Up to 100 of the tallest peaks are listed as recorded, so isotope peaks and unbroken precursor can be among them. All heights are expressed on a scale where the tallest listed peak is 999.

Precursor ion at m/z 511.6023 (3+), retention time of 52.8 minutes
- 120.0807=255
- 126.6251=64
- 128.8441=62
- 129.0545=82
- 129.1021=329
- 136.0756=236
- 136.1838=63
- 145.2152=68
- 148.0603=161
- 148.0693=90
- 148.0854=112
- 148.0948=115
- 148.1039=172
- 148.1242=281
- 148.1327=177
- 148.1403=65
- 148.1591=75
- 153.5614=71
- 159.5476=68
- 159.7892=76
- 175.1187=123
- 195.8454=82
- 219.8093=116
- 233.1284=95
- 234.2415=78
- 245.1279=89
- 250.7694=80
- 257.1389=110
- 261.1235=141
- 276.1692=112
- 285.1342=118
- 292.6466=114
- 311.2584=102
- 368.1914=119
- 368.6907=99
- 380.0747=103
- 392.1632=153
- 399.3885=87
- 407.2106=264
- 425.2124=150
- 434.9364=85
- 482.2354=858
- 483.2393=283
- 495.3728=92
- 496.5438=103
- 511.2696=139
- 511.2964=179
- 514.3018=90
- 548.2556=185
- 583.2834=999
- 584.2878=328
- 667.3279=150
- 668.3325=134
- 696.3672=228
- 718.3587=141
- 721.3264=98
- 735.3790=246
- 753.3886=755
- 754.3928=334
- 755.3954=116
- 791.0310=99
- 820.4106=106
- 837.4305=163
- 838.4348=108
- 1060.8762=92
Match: FKMPYIGLTGSYR
P(correct): 99%
Other contenders: none found
Modified residues: none
Elemental formula: C72H109N17O18S
Error: -0.4 ppm
Bond coverage: 9 of 12
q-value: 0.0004
Protein match: Protease 7 (ompT, P58603)
Residues: 196-208
Stretches of unproven order: F1-K2, P4-Y5, S11-Y12
Marked peaks: 120.0807 [immonium F]; 136.0756 [immonium Y]; 175.1187 [y1]; 233.1284 [int PY-CO]; 261.1235 [int PY]; 276.1692 [b2]; 368.1914 [y7-H2O²⁺]; 368.6907 [y7-H2O²⁺ iso1]; 392.1632 [int MPY]; 407.2106 [b3]; 425.2124 [y3]; 482.2354 [y4]; 483.2393 [y4 iso1]; 583.2834 [y5]; 584.2878 [y5 iso1]; 667.3279 [b5]; 668.3325 [b5 iso1]; 696.3672 [y6]; 735.3790 [y7-H2O]; 753.3886 [y7]; 754.3928 [y7 iso1]; 755.3954 [y7 iso2]; 820.4106 [b7-NH3]; 837.4305 [b7]; 838.4348 [b7 iso1]

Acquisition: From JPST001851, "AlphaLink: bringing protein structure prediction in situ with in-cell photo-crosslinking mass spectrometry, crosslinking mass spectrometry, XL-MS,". The sample analysed here came from Escherichia coli. The digesting enzyme was trypsin. For these measurements the instrument was Orbitrap Fusion Lumos.